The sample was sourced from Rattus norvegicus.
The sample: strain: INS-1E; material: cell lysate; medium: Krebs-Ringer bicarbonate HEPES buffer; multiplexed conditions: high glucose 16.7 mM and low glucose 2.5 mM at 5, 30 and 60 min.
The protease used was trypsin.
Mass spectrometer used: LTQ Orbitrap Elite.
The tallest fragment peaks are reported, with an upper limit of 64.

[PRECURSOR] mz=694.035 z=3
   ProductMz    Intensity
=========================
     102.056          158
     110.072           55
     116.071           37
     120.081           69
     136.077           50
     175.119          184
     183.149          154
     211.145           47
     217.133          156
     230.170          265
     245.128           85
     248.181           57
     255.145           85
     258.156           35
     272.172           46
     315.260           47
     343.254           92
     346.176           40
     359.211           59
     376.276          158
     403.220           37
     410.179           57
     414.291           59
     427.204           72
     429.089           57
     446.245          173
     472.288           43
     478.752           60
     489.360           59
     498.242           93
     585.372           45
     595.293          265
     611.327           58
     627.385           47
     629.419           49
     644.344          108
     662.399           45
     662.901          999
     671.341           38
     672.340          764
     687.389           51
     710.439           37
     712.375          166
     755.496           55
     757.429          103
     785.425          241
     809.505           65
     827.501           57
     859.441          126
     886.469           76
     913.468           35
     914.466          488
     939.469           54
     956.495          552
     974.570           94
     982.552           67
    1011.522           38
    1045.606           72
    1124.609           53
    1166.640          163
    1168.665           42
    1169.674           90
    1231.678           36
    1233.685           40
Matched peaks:
175.119: y1 +R
427.204: y3 +HD
498.242: y4 +A
611.327: y5 +L
712.375: y6 +T
859.441: y7 +F
956.495: y8 +P
478.752: y8^2+
1166.640: y10 +PL
359.211: b1 +[TMT6plex]-E
446.245: b2 +S
672.340: b4 +PE
785.425: b5 +I
914.466: b6 +E
1011.522: b7 +P
1124.609: b8 +L
410.179: y3-NH3
939.469: y8-NH3
644.344: a4
757.429: a5
886.469: a6
183.149: internal PL-CO
211.145: internal PL
217.133: internal PF-CO
245.128: internal PF
346.176: internal PFT
102.056: immonium E
110.072: immonium H
120.081: immonium F
230.170: whole tag
Sequence: [TMT6plex]-ESPEIEPLPFTLAHDR (0.99)
Mods: a TMT 6/10/11-plex tag on the N-terminus
Elemental formula: C91[13C]4H147N22[15N]O29
Theoretical neutral mass: 2079.0840 Da
Matched intensity: 60%
From protein: Dual E2 ubiquitin-conjugating enzyme/E3 ubiquitin-protein ligase BIRC6 (Birc6, A0A0G2JZ53)
Taxon: Rattus norvegicus
Observed mass: 2079.083 Da